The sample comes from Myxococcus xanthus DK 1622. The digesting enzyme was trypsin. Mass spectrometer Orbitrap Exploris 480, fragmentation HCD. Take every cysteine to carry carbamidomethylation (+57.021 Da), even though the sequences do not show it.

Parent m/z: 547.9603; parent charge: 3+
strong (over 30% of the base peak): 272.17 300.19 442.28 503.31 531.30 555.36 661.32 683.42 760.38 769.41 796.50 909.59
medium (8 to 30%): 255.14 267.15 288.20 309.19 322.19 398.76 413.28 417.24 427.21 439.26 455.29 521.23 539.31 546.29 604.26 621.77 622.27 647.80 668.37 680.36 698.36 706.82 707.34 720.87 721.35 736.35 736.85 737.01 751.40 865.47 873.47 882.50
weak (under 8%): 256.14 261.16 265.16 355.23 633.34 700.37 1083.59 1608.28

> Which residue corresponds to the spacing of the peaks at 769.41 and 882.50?
The residue mass of leucine or isoleucine (L/I) is 113.08, which matches the gap of 113.09.

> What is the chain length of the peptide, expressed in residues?
15 residues.

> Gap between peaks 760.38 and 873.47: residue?
The gap equals 113.09 and corresponds to leucine or isoleucine (L/I), which has a residue mass of 113.08.

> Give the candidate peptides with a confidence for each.
TPVELSAALVDEEIR
Conf.: 0.99

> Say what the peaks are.
661.32: y5 | 760.38: y6 | 769.41: b8 | 546.29: y4 | 680.36: b7-18 | 288.20: y2 | 751.40: b8-18 | 873.47: y7 | 417.24: y3 | 427.21: b4 | 882.50: b9 | 355.23: internal-AALV

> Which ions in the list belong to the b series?
b4, b8 and b9.

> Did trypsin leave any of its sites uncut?
Missed cleavages: none.